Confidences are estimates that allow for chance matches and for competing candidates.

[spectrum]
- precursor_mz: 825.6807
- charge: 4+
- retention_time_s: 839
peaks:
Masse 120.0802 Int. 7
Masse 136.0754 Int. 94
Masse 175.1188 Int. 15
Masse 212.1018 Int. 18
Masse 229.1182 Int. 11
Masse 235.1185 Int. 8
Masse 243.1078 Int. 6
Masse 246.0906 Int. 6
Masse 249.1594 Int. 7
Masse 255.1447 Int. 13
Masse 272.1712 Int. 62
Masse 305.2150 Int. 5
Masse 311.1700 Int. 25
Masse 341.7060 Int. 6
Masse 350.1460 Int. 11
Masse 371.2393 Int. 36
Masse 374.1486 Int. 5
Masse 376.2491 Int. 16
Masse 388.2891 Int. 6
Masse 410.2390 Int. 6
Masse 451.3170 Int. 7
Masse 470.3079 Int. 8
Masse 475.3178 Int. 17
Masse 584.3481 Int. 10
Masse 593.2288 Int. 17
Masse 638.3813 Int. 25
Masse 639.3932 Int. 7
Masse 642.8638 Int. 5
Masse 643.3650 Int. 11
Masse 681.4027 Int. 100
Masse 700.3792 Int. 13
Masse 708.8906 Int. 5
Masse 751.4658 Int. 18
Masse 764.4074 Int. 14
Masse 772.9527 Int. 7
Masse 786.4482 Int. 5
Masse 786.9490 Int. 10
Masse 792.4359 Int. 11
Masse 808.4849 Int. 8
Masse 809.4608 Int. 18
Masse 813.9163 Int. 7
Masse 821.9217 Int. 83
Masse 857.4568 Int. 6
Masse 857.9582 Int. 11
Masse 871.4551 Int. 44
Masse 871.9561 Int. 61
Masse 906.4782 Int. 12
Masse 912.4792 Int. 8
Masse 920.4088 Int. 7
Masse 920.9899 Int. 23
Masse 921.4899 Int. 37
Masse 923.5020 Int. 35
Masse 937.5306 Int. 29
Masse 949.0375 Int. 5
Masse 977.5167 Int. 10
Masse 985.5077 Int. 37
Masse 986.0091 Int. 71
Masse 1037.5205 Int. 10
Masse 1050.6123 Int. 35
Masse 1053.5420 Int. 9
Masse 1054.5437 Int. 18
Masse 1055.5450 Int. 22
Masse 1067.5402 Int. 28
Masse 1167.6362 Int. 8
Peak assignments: Y immonium 136.0754, y1 175.1188, int PN 212.1018, int VE 229.1182, int PH 235.1185, int NQ 243.1078, int MN 246.0906, y2-NH3 255.1447, y2 272.1712, whole tag 305.2150, int PNV 311.1700, int PHD 350.1460, y3 371.2393, int MNQ 374.1486, b1 376.2491, int PNVV 410.2390, y4 470.3079, b2 475.3178, y5 584.3481, int PHDQD 593.2288, b3 638.3813, b9²⁺ 642.8638, y6 681.4027, b10²⁺ 700.3792, b4 751.4658, b11²⁺ 764.4074, y7-NH3 792.4359, b5 808.4849, y7 809.4608, b12²⁺ 821.9217, b13²⁺ 871.4551, b13²⁺ M+1 871.9561, y8-NH3 906.4782, b14-NH3²⁺ 912.4792, b14²⁺ 920.9899, b14²⁺ M+1 921.4899, y8 923.5020, b6 937.5306, b15²⁺ 985.5077, b15²⁺ M+1 986.0091, y9-NH3 1037.5205, b7 1050.6123, y9 1054.5437, y9 M+1 1055.5450, y10 1167.6362
Assignment: [TMTpro]-AVYLGELPHDQDVVEYIMNQPNVVPR
Posterior probability: 0.99
Molecular formula: C142[13C]7H232N36[15N]2O44S
Calculated monoisotopic mass: 3298.6981 Da
Intensity explained: 88%
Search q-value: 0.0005
From protein: UDP-glucose:glycoprotein glucosyltransferase 1 (UGGT1, Q9NYU2)
Residues: 669-694
Taxon: Homo sapiens
Observed mass: 3298.694 Da
Order not shown by the fragments: P8-H9

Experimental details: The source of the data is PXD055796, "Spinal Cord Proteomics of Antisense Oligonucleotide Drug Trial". The sample derives from Homo sapiens. The protein sample was treated with trypsin for digestion. The measurements used Orbitrap Astral as the mass spectrometer and HCD for fragmentation.